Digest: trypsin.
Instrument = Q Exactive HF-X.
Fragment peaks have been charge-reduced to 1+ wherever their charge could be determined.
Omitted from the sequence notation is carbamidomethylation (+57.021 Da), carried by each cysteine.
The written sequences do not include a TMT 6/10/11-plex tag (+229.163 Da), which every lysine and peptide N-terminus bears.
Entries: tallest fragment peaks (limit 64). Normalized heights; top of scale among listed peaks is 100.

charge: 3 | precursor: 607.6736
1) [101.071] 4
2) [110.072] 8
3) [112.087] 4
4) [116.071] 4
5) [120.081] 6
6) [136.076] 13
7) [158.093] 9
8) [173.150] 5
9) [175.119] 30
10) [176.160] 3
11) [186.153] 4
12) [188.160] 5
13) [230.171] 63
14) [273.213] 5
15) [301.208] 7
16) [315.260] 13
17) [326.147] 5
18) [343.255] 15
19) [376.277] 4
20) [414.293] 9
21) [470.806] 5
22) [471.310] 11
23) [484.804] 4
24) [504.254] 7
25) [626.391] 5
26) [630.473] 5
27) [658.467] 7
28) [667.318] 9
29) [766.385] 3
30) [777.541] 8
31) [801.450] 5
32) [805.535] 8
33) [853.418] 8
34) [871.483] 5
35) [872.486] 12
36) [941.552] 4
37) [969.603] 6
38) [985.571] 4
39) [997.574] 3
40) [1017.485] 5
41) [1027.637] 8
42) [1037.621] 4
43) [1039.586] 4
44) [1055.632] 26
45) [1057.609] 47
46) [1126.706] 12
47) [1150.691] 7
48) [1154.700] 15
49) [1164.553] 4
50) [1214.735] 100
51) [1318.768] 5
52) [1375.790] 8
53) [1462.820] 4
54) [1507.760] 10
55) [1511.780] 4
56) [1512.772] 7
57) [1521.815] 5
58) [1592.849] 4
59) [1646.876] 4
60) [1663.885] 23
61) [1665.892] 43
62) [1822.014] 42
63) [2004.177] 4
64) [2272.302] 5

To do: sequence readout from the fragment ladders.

With m/z 607.6736 and charge 3+, the precursor has a neutral mass of 1819.999 Da.

y series read C-terminus first; origin at water plus a proton (19.018):
y1 175.119: +156.101 = R
y ion 504.254: +329.135 = a stretch that the mass alone does not identify
y ion 667.318: +163.064 = Y
y ion 766.385: +99.067 = V
y ion 853.418: +87.033 = S
From: last y ion; to: whole peptide (MH+); difference: 967.59 = a stretch that the mass alone does not identify

Stepping through the b ions from the N-terminus, beginning from a proton (1.007):
b1 301.208: +300.201 = A with the terminal +229.16
b2 658.467: +357.259 = K(+229.16)
b3 805.535: +147.068 = F
b5 1055.632: +250.097 = possibly S + Y (order not shown)
b6 1154.700: +99.068 = V

Between the cleavages of b 805.535 and y 853.418, by the precursor mass: 163.06 = Y

These singly charged ions give only part of the sequence: AKFYSVY[329.135]R.

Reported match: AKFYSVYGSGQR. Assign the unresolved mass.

- GSGQ: calculated 329.134, observed 329.135
Whole peptide: calculated 1819.999 Da, measured 1819.999.

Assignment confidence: 99%
Annotation: [(175.119, "y1"), (504.254, "y5"), (667.318, "y6"), (766.385, "y7"), (853.418, "y8"), (301.208, "b1"), (658.467, "b2"), (805.535, "b3"), (484.804, "b4++"), (1055.632, "b5"), (1154.700, "b6"), (158.093, "y1-NH3"), (1037.621, "b5-H2O"), (273.213, "a1"), (630.473, "a2"), (777.541, "a3"), (1027.637, "a5"), (1126.706, "a6"), (101.071, "Imm-Q"), (112.087, "Imm-R-NH3"), (120.081, "Imm-F"), (136.076, "Imm-Y"), (230.171, "intact tag")]